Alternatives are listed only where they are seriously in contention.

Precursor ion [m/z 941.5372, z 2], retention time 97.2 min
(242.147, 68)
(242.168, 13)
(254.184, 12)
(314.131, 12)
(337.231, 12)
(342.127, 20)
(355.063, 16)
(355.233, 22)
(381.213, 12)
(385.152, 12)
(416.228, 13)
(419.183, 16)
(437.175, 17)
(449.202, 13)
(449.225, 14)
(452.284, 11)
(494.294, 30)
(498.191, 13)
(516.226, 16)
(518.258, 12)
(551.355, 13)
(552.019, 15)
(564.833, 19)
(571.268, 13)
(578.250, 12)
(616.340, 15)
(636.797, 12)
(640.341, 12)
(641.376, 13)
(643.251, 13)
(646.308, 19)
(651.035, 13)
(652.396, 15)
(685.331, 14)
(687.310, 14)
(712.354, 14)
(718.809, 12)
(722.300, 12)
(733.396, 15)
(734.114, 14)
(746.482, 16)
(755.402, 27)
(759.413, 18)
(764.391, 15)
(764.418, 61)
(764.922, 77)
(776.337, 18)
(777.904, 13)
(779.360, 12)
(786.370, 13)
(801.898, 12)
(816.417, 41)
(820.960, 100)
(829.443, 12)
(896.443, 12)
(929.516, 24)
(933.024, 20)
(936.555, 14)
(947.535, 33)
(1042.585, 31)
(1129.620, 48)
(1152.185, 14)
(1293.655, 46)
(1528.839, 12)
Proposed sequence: LQIPVTTSLLGLGAVDER
Estimated confidence: 99%
Not ruled out: none
Mods: none
Formula: C83H144N22O27
Theoretical neutral mass: 1881.0571 Da
Error: +1.4 ppm
From protein: Acetolactate synthase, mitochondrial (ilv1, P36620)
Observed mass: 1881.060 Da
Order not fixed by the main ion series: L1-Q2, G13-A14, D16-R18
Ions assigned: 242.147 (b2) | 355.233 (b3) | 419.183 (y3) | 452.284 (b4) | 518.258 (y4) | 551.355 (b5) | 646.308 (y6) | 652.396 (b6) | 759.413 (y7) | 764.418 (y15^2) | 764.922 (y15^2 isotope) | 816.417 (y8) | 820.960 (y16^2) | 929.516 (y9) | 933.024 (precursor-NH3^2) | 936.555 (b9-NH3) | 1042.585 (y10) | 1129.620 (y11)

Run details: This sample is of Schizosaccharomyces pombe 927 origin. Conditions of this sample: material: mitochondria; extract: anti-cMyc immunoprecipitate. The proteins had been digested by trypsin. Instrument: timsTOF Pro.